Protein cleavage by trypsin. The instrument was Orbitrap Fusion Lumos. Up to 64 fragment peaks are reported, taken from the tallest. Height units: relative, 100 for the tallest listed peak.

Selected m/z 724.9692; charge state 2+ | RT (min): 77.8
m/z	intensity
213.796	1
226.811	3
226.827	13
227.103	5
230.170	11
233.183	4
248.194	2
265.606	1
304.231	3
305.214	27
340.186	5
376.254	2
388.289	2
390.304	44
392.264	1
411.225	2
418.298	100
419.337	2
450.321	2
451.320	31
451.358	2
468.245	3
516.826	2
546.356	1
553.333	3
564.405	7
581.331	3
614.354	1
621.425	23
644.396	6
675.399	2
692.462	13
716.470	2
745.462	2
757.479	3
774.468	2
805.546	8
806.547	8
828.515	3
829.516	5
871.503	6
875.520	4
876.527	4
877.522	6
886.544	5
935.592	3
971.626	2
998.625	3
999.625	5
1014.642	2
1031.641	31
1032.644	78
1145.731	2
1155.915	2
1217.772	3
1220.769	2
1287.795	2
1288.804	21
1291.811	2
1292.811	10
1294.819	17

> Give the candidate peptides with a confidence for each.
[+304.2071]-IPELAGIK[+304.2071]
Probability: 0.99

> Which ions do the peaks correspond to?
b_1: 418.298
a_1: 390.304
y_7: 1031.641
y_1: 451.320
whole tag: 305.214
y_3: 621.425
y_4: 692.462
y_5: 805.546
y_2: 564.405
b_3: 644.396
int(PEL): 340.186
int(PE): 227.103
b_4: 757.479
int(PELAG): 468.245
b_5: 828.515
int(PELAGI): 581.331
b_7: 998.625
int(PELA): 411.225

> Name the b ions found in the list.
b1, b3, b4, b5 and b7.

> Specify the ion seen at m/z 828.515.
The peak at m/z 828.515 belongs to b_5, i.e. the first 5 residues (IPELA), charge 1+.

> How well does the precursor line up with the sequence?
Since the calculated m/z is 724.9702, the error works out to -1.4 ppm.